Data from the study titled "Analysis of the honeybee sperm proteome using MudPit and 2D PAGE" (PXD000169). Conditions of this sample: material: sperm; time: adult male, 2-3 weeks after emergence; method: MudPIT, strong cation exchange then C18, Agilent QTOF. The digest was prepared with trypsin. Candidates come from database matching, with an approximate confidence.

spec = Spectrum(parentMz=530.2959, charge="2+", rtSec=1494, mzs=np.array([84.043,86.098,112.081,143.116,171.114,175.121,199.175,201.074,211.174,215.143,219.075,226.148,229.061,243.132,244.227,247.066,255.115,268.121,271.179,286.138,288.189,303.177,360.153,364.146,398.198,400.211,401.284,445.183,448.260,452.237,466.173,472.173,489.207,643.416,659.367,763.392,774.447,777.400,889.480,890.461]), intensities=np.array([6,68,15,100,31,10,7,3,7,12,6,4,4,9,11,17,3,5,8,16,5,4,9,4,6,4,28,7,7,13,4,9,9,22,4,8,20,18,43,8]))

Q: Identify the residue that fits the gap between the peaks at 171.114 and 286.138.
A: That is a gap of 115.024, so it matches aspartate (D) (residue mass 115.027).

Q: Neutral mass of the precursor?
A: 1058.577 Da, calculated as (m/z − 1.00728) × 2.

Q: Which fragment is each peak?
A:
175.121: y1 +R
401.284: y3 +LL
643.416: y5 +IE
774.447: y6 +M
889.480: y7 +D
171.114: b2 +GI
286.138: b3 +D
271.179: y2-NH3
268.121: b3-H2O
143.116: a2
215.143: int. IE-CO
243.132: int. IE
360.153: int. IDM
489.207: int. DMIE
84.043: immonium E-H2O
86.098: immonium L/I

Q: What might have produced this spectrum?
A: GIDMIELLR - 99%

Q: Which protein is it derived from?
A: Fructose-bisphosphate aldolase (LOC725455, A0A7M7MTN4), residues 108 to 116.

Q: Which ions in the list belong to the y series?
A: y1, y3, y5, y6 and y7.

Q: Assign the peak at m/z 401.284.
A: The ion observed at m/z 401.284 is y3. It represents the last 3 residues (LLR), charge 1+.

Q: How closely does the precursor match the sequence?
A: That is an error of -2.0 ppm, since the calculated m/z is 530.2970.